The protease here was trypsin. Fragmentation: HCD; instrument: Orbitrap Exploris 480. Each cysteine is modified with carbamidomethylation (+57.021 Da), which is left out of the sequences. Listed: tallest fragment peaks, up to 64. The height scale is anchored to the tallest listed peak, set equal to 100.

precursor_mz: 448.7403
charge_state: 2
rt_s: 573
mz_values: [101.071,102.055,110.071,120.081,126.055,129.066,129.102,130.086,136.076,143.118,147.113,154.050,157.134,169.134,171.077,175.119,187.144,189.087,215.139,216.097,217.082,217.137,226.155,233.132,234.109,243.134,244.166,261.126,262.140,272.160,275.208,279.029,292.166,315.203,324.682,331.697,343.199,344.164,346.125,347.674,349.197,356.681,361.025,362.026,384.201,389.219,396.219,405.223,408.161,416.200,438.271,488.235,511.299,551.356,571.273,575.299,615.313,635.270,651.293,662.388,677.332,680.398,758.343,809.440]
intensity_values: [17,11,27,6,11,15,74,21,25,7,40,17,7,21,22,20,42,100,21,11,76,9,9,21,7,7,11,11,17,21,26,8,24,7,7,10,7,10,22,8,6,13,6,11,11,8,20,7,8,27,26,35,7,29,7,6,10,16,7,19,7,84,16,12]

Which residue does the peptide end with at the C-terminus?
Lysine (K)

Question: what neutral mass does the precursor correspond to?
Mass (neutral) 895.466 Da, computed as (m/z − 1.00728) × 2.

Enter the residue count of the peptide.
The peptide is 7 residues long.

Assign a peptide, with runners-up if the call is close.
SEELYKK
Estimated confidence: high
Could also be: none close

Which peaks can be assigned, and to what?
102.055	immonium E
129.102	y1-H2O
130.086	y1-NH3
136.076	immonium Y
147.113	y1
189.087	a2
215.139	int. EL-CO
217.082	b2
243.134	int. EL
275.208	y2
292.166	int. YK
331.697	y5-H2O++
346.125	b3
396.219	y6-H2O++
405.223	y6++
438.271	y3
551.356	y4
662.388	y5-H2O
680.398	y5
809.440	y6

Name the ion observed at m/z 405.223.
The m/z 405.223 peak is y6++, meaning the last 6 residues (EELYKK), charge 2+.

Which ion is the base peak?
The annotation at m/z 189.087 is a2, which stands for the first 2 residues (SE), charge 1+, minus CO.

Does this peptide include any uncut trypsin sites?
1 skipped, after K6.